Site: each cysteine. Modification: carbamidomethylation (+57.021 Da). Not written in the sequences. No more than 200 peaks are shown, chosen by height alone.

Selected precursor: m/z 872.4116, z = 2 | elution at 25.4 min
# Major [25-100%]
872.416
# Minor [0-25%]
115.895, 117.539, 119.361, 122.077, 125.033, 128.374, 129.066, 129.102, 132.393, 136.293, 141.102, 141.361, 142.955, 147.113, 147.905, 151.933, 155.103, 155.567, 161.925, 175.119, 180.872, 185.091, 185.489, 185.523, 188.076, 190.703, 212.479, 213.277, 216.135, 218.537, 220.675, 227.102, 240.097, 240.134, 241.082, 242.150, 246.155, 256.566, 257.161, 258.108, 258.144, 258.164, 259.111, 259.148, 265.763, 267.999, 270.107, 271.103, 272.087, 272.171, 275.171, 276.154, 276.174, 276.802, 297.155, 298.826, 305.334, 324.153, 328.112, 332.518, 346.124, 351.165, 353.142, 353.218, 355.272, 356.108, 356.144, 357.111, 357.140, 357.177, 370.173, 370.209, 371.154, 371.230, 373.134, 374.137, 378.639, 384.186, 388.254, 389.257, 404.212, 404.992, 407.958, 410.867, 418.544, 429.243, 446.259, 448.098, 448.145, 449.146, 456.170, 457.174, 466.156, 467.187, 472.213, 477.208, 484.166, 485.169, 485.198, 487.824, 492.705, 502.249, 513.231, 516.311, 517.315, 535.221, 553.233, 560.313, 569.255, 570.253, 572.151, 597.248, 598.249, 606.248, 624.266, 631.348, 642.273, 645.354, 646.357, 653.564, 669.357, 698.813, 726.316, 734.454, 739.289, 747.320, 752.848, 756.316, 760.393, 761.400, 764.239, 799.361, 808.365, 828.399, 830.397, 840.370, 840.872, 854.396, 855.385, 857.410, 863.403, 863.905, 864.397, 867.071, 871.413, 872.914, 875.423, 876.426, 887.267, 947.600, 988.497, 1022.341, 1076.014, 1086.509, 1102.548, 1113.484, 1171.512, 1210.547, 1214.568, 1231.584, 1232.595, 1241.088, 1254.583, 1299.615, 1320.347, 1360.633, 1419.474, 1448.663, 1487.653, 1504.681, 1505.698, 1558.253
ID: [-17.0265]-QKGSEENLDEAREQK
How sure: 99%
PTMs: cyclisation to pyroglutamate on the N-terminus
Elemental formula: C70H114N22O30
Precursor mass error: +0.9 ppm
Protein's organism: Homo sapiens
Order not fixed by the main ion series: Q1-K2
Assignments:
  129.102 y1-H2O
  147.113 y1
  240.134 b2
  257.161 y2-H2O
  258.144 y2-NH3
  258.164 y2-H2O isotope
  259.148 y2-NH3 isotope
  275.171 y2
  276.174 y2 isotope
  297.155 b3
  328.112 int SEE-H2O
  346.124 int SEE
  357.177 int ENL
  373.134 int EEN
  374.137 int EEN isotope
  384.186 b4
  404.212 y3
  472.213 int DEAR
  513.231 b5
  560.313 y4
  624.266 b6-H2O
  631.348 y5
  642.273 b6
  726.316 b13-H2O 2+
  739.289 b7-NH3
  752.848 y13 2+
  756.316 b7
  760.393 y6
  761.400 y6 isotope
  799.361 b14 2+
  857.410 y7-H2O
  863.403 p-H2O 2+
  863.905 p-NH3 2+
  875.423 y7
  876.426 y7 isotope
  988.497 y8
  1102.548 y9
  1214.568 y10-NH3
  1231.584 y10
  1232.595 y10 isotope
  1360.633 y11
  1487.653 y13-NH3
  1504.681 y13
  1505.698 y13 isotope

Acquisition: Source organism: Homo sapiens. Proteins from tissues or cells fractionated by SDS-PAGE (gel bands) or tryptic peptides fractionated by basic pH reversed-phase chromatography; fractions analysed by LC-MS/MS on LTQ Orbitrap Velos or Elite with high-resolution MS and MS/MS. Protein digestion was performed with trypsin. The peptide ions were fragmented by HCD.